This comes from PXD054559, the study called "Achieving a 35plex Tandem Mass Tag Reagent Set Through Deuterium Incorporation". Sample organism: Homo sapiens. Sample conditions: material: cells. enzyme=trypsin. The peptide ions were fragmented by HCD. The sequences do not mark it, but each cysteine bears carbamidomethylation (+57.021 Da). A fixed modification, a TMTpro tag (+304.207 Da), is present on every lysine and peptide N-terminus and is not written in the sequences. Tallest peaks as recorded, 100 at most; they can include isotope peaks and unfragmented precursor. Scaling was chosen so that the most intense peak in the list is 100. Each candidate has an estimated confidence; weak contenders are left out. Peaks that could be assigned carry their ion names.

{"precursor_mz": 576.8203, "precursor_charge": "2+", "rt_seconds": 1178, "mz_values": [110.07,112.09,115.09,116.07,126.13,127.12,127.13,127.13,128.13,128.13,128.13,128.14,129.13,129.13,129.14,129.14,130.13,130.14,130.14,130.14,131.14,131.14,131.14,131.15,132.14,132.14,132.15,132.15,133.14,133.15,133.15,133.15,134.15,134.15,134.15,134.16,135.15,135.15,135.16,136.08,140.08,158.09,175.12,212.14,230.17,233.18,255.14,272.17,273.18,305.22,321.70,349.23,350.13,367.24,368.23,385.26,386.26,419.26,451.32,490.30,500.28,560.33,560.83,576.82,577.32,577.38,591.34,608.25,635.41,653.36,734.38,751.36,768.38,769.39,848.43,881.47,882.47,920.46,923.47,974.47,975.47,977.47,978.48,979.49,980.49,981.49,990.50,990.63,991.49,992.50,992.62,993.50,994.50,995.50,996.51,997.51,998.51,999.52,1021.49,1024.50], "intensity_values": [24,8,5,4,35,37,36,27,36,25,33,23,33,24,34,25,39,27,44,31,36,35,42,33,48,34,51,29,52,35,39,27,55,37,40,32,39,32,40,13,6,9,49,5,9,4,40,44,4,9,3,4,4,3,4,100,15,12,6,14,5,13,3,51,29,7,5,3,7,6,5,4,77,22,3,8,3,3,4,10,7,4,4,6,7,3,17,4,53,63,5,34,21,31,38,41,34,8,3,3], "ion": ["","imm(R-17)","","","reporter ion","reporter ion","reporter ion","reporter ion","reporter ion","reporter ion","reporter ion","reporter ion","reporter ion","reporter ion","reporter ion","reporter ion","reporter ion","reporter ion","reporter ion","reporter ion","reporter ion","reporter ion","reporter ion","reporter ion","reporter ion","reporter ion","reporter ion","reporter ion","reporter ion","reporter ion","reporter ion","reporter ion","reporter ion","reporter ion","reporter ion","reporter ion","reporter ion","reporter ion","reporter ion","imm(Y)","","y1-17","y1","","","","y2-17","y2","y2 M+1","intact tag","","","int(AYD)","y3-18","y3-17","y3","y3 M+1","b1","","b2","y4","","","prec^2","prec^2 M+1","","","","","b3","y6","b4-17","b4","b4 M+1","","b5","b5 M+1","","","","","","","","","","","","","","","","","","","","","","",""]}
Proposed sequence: NAYDIPR
Conf.: 0.80
Alternative assignments: NAYDLPR, 0.15